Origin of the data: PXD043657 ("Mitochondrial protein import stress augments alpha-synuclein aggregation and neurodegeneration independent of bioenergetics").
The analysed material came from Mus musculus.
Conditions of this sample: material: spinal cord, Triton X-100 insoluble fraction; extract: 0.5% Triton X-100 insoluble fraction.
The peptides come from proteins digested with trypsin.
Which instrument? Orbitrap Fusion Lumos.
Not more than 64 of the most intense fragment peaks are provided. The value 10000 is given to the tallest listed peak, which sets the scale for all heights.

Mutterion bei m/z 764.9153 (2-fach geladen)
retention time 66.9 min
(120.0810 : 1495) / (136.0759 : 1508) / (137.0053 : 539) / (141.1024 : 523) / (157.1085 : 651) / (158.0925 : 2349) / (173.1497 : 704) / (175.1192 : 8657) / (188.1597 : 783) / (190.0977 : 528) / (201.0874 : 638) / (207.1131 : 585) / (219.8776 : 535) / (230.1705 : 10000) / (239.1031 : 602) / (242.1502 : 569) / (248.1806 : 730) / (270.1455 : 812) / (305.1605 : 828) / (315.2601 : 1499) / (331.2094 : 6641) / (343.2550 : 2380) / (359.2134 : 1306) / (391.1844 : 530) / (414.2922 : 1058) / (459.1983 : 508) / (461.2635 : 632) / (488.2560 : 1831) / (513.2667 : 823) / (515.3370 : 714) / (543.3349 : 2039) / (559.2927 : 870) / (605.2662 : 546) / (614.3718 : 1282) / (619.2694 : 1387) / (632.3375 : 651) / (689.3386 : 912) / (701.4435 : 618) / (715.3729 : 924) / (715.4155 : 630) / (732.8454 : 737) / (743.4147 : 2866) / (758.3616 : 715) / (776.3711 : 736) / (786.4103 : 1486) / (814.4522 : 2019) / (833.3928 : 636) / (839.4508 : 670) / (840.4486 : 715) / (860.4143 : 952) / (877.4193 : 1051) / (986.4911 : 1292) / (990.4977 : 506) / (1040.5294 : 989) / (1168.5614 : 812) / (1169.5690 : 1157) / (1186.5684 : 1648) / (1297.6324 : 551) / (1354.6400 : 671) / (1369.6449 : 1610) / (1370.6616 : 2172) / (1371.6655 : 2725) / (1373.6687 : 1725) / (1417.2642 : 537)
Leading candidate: (+229.16)-LAEAEAPATDGVR (99%)
Matched intensity: 57%
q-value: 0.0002
Protein: Protein Shroom2 (Shroom2, A2ALU4)
Location: 13-25
Protein's organism: Mus musculus
Order not fixed by the main ion series: P7-D10, G11-V12
Explained peaks: y1-H2O at 157.1085, y1-NH3 at 158.0925, y1 at 175.1192, internal-AE at 201.0874, cleaved tag at 230.1705, internal-PAT at 270.1455, a1 at 315.2601, y3 at 331.2094, b1 at 343.2550, b2 at 414.2922, a3 at 515.3370, b3 at 543.3349, b4 at 614.3718, y7 at 715.3729, a5 at 715.4155, b5 at 743.4147, y8 at 786.4103, b6 at 814.4522, y10 at 986.4911, y12-H2O at 1168.5614, y12-H2O 13C at 1169.5690, y12 at 1186.5684